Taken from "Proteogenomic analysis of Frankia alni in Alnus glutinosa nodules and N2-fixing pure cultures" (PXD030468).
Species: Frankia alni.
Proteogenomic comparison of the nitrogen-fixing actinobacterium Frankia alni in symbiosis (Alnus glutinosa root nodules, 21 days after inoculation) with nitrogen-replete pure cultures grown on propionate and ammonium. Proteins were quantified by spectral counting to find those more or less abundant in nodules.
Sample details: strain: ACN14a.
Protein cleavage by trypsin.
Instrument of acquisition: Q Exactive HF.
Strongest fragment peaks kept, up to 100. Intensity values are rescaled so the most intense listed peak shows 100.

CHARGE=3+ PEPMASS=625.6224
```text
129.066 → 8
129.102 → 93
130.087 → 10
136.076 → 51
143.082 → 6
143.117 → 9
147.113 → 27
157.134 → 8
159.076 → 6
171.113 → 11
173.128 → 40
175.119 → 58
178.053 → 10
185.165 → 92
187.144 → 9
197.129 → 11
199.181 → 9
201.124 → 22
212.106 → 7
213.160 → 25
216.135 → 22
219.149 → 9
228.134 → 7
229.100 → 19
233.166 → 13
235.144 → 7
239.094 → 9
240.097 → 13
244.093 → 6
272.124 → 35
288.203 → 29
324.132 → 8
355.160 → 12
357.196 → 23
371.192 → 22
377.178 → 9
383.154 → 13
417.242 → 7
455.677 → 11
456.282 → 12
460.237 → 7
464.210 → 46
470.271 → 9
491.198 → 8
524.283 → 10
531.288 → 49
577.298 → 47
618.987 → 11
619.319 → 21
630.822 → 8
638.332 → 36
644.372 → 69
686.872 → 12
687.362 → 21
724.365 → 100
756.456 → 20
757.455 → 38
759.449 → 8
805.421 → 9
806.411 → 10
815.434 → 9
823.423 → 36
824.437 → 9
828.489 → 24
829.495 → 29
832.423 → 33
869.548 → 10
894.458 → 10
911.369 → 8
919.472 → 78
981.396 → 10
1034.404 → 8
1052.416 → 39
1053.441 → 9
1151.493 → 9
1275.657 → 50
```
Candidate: EGHADEVGDAAVFLSSDR
ID confidence: firm, 99%
Alternatives: none
Monoisotopic mass: 1873.8442 Da | Mass error: +0.6 ppm | Explained intensity: 27% | Bonds covered: 9 of 17 | Protein: Short-chain dehydrogenase (FRAAL5011, Q0RFU0) | Position in protein: 237-254 | Taxon: Frankia alni | Residues the ladder does not order: E1-H3, A4-D9, S16-D17
Peaks accounted for: 175.119 [y1], 377.178 [y3], 464.210 [y4], 577.298 [y5], 724.365 [y6], 823.423 [y7], 894.458 [y8], 324.132 [b3], 455.677 [b9++], 981.396 [b10], 491.198 [b10++], 1052.416 [b11], 1151.493 [b12], 805.421 [y7-H2O], 806.411 [y7-NH3], 1034.404 [b11-H2O], 159.076 [a2], 244.093 [internal GDA], 272.124 [internal VGD]